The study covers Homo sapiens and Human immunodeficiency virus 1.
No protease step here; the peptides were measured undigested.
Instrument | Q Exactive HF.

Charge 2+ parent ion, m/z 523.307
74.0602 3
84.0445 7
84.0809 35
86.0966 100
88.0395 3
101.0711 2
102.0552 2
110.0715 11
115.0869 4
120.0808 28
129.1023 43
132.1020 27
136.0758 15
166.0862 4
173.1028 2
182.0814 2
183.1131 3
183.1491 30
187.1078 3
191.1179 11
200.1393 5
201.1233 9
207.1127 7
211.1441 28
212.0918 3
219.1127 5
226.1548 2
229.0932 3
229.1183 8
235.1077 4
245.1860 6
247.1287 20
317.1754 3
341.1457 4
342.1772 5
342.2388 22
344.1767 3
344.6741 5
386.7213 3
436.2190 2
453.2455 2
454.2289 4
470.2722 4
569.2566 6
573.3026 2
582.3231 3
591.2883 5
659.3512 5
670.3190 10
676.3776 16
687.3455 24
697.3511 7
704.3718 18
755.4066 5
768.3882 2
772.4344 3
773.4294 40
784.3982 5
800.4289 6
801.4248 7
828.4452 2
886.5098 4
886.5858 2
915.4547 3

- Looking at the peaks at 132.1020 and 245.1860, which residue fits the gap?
  The spacing of 113.0840 matches leucine or isoleucine (L/I), whose residue mass is 113.0841.

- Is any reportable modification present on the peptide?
  Nope.

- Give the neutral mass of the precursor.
  Using (m/z − 1.00728) × 2, the mass is 1044.599 Da.

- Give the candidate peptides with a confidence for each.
    YAKNNIPII, probability 99%

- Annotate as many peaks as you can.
  - 132.10: y1
- 245.19: y2
- 342.24: y3
- 235.11: b2
- 591.29: b5
- 704.37: b6
- 801.42: b7
- 687.35: b6-NH3
- 344.18: b6-NH3^2
- 784.40: b7-NH3
- 207.11: a2
- 676.38: a6
- 773.43: a7
- 342.18: NNI internal
- 470.27: KNNI internal
- 84.08: immonium K-NH3
- 86.10: immonium L/I
- 136.08: immonium Y
Another precursor seems to contribute: FAKPENIDL/2 at m/z 523.78, with b2 219.11, y2 247.13, b5 573.30, b7 800.43, y7 828.45, b8 915.45